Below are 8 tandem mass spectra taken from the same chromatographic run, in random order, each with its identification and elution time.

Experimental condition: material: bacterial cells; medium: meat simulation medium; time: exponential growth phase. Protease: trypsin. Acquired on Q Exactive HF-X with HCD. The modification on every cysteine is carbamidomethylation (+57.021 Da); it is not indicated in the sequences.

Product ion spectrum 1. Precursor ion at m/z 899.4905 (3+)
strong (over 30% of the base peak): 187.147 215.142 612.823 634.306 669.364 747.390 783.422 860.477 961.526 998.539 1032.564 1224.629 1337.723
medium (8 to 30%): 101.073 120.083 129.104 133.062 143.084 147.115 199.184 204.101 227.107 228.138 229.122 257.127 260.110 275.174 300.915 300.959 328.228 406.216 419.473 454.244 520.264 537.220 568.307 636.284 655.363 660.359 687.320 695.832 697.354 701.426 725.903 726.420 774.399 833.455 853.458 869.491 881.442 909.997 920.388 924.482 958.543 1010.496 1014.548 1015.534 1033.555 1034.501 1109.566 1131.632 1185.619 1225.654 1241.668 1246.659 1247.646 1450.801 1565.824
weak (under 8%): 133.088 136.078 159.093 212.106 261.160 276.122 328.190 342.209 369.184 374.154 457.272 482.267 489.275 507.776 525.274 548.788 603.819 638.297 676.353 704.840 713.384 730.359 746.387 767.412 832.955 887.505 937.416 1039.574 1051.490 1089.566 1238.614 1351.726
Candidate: TIIENAAREPEIIDVATLLNNMGAK (99%)
Fragment matches:
- 129.104: y1-H2O
- 143.084: int. AA
- 147.115: y1
- 187.147: a2
- 215.142: b2
- 227.107: int. EP
- 228.138: int. LN
- 229.122: int. ID
- 257.127: int. NAA
- 260.110: int. MGA
- 275.174: y3
- 328.190: int. IDV
- 328.228: b3
- 342.209: int. IID
- 374.154: int. NMGA
- 406.216: y4
- 454.244: int. AREP
- 457.272: b4
- 507.776: y10-H2O^2+
- 520.264: y5
- 568.307: int. PEIID
- 603.819: b11-H2O^2+
- 612.823: b11^2+
- 634.306: y6
- 660.359: b12-H2O^2+
- 669.364: b12^2+
- 713.384: b7
- 725.903: b13^2+
- 730.359: y7-NH3
- 747.390: y7
- 783.422: b14^2+
- 832.955: b15^2+
- 833.455: b15^2+ iso1
- 860.477: y8
- 869.491: b8
- 909.997: b17-H2O^2+
- 961.526: y9
- 998.539: b9
- 1014.548: y10-H2O
- 1015.534: y10-NH3
- 1032.564: y10
- 1131.632: y11
- 1224.629: b11
- 1241.668: y23^2+
- 1246.659: y12
- 1337.723: b12
- 1450.801: b13
- 1565.824: b14
RT: 63.7 min

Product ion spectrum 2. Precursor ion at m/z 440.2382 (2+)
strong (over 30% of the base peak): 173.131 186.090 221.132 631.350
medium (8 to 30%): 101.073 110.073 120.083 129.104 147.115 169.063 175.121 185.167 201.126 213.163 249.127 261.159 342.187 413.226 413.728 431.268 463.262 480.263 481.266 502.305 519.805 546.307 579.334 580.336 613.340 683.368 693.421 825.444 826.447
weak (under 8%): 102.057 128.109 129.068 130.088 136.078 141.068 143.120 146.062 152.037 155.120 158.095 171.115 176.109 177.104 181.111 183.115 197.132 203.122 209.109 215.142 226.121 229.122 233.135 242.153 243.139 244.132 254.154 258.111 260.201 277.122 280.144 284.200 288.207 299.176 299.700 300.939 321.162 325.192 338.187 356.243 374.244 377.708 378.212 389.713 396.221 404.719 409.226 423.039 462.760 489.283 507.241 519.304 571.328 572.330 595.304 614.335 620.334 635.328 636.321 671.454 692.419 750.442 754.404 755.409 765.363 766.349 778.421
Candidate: TFEAGLNK (99%)
Fragment matches:
- 102.057: imm E
- 120.083: imm F
- 129.104: y1-H2O
- 130.088: y1-NH3
- 147.115: y1
- 221.132: a2
- 242.153: int. AGL
- 244.132: y2-NH3
- 249.127: b2
- 258.111: int. EAG
- 261.159: y2
- 374.244: y3
- 389.713: y7^2+
- 431.268: y4
- 502.305: y5
- 613.340: y6-H2O
- 631.350: y6
- 778.421: y7
RT: 33.6 min

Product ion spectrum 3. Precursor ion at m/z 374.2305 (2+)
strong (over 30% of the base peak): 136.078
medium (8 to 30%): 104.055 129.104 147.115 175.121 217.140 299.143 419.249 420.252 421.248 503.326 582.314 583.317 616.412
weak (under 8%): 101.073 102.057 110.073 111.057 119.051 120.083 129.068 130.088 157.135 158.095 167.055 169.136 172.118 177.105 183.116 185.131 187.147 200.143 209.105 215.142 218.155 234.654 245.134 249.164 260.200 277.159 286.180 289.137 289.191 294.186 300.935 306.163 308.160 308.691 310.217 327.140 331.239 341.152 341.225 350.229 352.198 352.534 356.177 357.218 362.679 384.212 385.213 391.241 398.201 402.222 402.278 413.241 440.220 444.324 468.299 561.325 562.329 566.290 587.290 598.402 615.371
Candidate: MLTLAAK (98%)
Fragment matches:
- 104.055: imm M
- 129.104: y1-H2O
- 130.088: y1-NH3
- 147.115: y1
- 200.143: y2-H2O
- 217.140: a2
- 218.155: y2
- 245.134: b2
- 286.180: int. TLA
- 289.191: y3
- 357.218: int. TLAA
- 402.278: y4
- 503.326: y5
- 598.402: y6-H2O
- 616.412: y6
RT: 39.4 min

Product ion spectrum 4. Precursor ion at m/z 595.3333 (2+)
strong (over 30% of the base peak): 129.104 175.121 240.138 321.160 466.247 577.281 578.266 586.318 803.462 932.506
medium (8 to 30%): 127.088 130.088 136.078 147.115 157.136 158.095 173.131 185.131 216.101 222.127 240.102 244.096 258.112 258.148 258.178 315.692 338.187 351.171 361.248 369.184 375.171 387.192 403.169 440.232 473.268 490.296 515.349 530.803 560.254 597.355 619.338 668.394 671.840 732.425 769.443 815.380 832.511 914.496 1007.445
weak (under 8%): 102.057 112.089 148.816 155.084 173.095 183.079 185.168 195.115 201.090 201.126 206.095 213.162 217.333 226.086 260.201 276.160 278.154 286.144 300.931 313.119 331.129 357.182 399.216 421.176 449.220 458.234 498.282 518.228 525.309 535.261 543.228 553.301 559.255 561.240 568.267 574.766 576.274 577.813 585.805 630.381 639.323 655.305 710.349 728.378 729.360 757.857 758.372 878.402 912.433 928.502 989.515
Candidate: EKEALEETIK (90%)
Fragment matches:
- 102.057: a1
- 129.104: y1-H2O
- 130.088: y1-NH3
- 147.115: y1
- 240.138: b2-H2O
- 258.148: b2
- 260.201: y2
- 361.248: y3
- 369.184: b3-H2O
- 387.192: b3
- 458.234: b4
- 473.268: y4-NH3
- 490.296: y4
- 530.803: y9^2+
- 553.301: b5-H2O
- 586.318: parent-H2O^2+
- 619.338: y5
- 732.425: y6
- 803.462: y7
- 912.433: b8-H2O
- 914.496: y8-H2O
- 932.506: y8
Further peaks fit a co-eluting peptide: EAGYTAVVSHR (2+), giving y1 175.121, b2 201.090, b3 258.112, y3 399.216, b4 421.176, y4 498.282, y5 597.355, y6 668.394, y7 769.443
RT: 32.1 min

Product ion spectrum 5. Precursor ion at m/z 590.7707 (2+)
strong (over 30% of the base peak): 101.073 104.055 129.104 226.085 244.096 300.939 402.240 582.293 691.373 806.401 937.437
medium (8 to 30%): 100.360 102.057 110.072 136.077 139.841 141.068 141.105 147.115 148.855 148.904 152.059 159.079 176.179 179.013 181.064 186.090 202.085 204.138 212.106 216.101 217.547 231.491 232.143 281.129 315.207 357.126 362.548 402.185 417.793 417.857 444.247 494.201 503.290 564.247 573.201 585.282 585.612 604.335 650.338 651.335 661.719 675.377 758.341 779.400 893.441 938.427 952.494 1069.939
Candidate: ENMDTSTPTGK (99%)
Fragment matches:
- 102.057: a1
- 104.055: imm M
- 129.104: y1-H2O
- 141.068: int. TG-H2O
- 147.115: y1
- 159.079: int. TG
- 204.138: y2
- 216.101: a2
- 226.085: b2-H2O
- 244.096: b2
- 357.126: b3-H2O
- 402.240: y4
- 503.290: y5
- 573.201: b5-H2O
- 691.373: y7
- 806.401: y8
- 937.437: y9
RT: 24.9 min

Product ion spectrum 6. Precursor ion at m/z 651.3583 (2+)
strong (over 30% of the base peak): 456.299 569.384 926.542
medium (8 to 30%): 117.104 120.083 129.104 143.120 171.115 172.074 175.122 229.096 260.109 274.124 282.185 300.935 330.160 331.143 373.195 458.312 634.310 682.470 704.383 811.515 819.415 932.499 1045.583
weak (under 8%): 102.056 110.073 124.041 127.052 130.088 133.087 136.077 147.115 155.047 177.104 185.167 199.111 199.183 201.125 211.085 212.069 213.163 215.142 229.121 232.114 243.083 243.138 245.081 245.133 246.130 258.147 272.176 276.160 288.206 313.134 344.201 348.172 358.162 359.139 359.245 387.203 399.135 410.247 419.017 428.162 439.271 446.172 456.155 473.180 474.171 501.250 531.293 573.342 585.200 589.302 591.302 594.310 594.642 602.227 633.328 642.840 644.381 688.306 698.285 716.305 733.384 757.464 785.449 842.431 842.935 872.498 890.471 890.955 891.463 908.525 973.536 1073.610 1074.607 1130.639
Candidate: GNGFDELIPALR (99%)
Fragment matches:
- 102.056: imm E
- 120.083: imm F
- 155.047: b2-NH3
- 172.074: b2
- 175.122: y1
- 211.085: b3-H2O
- 212.069: b3-NH3
- 215.142: int. EL-CO
- 229.096: b3
- 243.138: int. EL
- 245.081: int. DE
- 282.185: int. IPA
- 288.206: y2
- 359.139: b4-NH3
- 359.245: y3
- 439.271: y4-NH3
- 456.299: y4
- 473.180: b5-H2O
- 474.171: b5-NH3
- 569.384: y5
- 602.227: b6-H2O
- 642.840: parent-NH3^2+
- 682.470: y6
- 716.305: b7-NH3
- 811.515: y7
- 908.525: y8-H2O
- 926.542: y8
- 1073.610: y9
- 1074.607: y9 iso1
- 1130.639: y10
RT: 58.3 min

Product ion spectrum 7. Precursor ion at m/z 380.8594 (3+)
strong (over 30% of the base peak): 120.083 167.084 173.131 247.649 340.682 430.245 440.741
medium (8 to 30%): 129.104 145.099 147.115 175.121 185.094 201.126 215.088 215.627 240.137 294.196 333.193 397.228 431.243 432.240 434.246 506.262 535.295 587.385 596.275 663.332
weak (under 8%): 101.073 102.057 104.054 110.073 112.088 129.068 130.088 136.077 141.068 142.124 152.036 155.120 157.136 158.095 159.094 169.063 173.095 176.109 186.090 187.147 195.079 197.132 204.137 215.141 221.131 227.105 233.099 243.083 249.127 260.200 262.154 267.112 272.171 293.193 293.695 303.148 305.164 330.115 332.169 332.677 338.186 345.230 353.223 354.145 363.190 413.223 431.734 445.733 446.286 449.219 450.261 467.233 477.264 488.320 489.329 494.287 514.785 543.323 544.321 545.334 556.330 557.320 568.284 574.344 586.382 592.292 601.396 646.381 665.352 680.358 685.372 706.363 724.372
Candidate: EMSLADYRR (99%)
Fragment matches:
- 102.057: a1
- 104.054: imm M
- 112.088: imm R-NH3
- 136.077: imm Y
- 158.095: y1-NH3
- 175.121: y1
- 233.099: a2
- 243.083: b2-H2O
- 247.649: y3^2+
- 305.164: y4^2+
- 330.115: b3-H2O
- 332.169: y5-NH3^2+
- 340.682: y5^2+
- 397.228: y6^2+
- 431.734: y7-H2O^2+
- 440.741: y7^2+
- 477.264: y3-NH3
- 494.287: y3
- 506.262: y8^2+
- 592.292: y4-NH3
- 663.332: y5-NH3
- 680.358: y5
Further peaks fit a co-eluting peptide: HESLELPASR (3+), giving y2 262.154, b2 267.112, y3 333.193, b3 354.145, y4 430.245, b4 467.233, b5 596.275
RT: 35.7 min

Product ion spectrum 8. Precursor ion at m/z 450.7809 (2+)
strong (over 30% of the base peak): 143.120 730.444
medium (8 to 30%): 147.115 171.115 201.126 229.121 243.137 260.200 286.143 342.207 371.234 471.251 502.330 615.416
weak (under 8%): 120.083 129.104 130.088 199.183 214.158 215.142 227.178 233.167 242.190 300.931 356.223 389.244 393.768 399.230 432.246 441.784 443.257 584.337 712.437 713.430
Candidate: GLDIIEIK (99%)
Fragment matches:
- 129.104: y1-H2O
- 130.088: y1-NH3
- 143.120: a2
- 147.115: y1
- 171.115: b2
- 199.183: int. II-CO
- 201.126: int. LD-CO
- 215.142: int. IE-CO
- 227.178: int. II
- 229.121: int. LD
- 242.190: y2-H2O
- 243.137: int. IE
- 260.200: y2
- 286.143: b3
- 342.207: int. LDI
- 356.223: int. IIE
- 371.234: y3-H2O
- 389.244: y3
- 399.230: b4
- 471.251: int. DIIE
- 502.330: y4
- 615.416: y5
- 712.437: y6-H2O
- 730.444: y6
RT: 52.3 min